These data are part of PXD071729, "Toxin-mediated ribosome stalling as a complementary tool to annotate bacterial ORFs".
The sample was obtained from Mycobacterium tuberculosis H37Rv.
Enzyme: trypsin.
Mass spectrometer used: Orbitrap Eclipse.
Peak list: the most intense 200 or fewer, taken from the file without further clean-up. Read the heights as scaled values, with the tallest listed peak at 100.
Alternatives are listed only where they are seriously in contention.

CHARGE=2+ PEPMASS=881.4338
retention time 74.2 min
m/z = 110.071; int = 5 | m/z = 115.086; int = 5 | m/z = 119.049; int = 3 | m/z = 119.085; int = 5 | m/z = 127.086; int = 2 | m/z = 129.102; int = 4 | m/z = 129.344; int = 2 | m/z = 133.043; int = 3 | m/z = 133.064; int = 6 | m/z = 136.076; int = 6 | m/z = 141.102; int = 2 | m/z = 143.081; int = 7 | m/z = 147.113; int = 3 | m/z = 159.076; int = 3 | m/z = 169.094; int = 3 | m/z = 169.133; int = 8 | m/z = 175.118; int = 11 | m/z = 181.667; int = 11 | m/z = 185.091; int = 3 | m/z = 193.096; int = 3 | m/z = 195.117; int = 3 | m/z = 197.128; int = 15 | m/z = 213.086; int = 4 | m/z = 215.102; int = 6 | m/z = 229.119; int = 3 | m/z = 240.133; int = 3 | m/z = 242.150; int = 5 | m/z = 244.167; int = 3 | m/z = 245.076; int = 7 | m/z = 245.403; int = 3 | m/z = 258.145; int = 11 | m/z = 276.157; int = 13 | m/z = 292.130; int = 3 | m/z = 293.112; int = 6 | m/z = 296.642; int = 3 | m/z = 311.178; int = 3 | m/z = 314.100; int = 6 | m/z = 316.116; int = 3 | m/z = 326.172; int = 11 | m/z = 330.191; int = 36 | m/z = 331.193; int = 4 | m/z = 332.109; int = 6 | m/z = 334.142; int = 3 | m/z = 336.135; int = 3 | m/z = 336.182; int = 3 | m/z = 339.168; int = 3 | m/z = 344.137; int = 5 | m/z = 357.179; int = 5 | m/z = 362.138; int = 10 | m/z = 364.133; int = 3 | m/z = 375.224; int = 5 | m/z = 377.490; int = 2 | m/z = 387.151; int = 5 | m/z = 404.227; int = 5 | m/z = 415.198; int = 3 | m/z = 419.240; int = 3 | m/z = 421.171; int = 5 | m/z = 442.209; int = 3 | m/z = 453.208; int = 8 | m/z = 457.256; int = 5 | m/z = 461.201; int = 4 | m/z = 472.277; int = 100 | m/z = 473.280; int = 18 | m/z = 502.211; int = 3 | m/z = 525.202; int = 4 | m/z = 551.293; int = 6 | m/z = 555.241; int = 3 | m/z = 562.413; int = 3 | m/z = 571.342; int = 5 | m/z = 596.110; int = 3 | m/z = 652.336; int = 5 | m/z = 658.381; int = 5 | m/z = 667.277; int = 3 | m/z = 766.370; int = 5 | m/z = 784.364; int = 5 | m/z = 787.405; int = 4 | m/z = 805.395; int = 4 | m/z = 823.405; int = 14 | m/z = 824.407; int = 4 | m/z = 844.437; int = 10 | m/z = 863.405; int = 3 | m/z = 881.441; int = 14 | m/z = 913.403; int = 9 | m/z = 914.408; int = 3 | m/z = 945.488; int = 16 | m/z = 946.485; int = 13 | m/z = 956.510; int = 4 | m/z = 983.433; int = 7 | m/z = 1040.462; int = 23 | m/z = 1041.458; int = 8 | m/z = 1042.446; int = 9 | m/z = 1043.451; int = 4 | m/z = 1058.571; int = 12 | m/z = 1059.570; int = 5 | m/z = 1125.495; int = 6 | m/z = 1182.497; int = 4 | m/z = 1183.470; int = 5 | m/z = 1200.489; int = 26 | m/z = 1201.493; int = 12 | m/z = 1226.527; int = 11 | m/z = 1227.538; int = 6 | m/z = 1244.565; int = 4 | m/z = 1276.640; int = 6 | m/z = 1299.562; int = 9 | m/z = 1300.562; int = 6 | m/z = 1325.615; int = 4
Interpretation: AAVDESMLTGESVPVEK
Chance of being right: 0.99
Modifications: none; Mass error: +1.6 ppm; Share of listed intensity explained: 37%; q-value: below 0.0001; From protein: Probable copper-exporting P-type ATPase V (ctpV, P9WPS3); Protein positions: 305-321; Order taken from the database: S6-M7
Interpreted peaks:
- y4, 472.277
- y4 iso1, 473.280
- y9, 945.488
- y9 iso1, 946.485
- y2, 276.157
- y10, 1058.571
- int PVE, 326.172
- y2-H2O, 258.145
- y8, 844.437
- b2, 143.081
- int DES-H2O, 314.100
- y12, 1276.640
- int DES, 332.109
- y5, 571.342
- a2, 115.086
- b4, 357.179
- y6, 658.381
- y10 iso1, 1059.570
- y3, 375.224
- b3, 242.150
- y1-H2O, 129.102
- y7, 787.405
- b6-H2O, 555.241
- b4-H2O, 339.168
- y1, 147.113
Apparently also in the isolation window: SDIHPAYEETTVVC(+57.02)GC(+57.02)GNTFQTR (3+), giving y1 175.118, y3 404.227, b4 453.208, y4 551.293, y5 652.336, b7 784.364, y7 823.405, b8 913.403, y8 983.433, y9 1040.462, b9 1042.446, y10 1200.489, y11 1299.562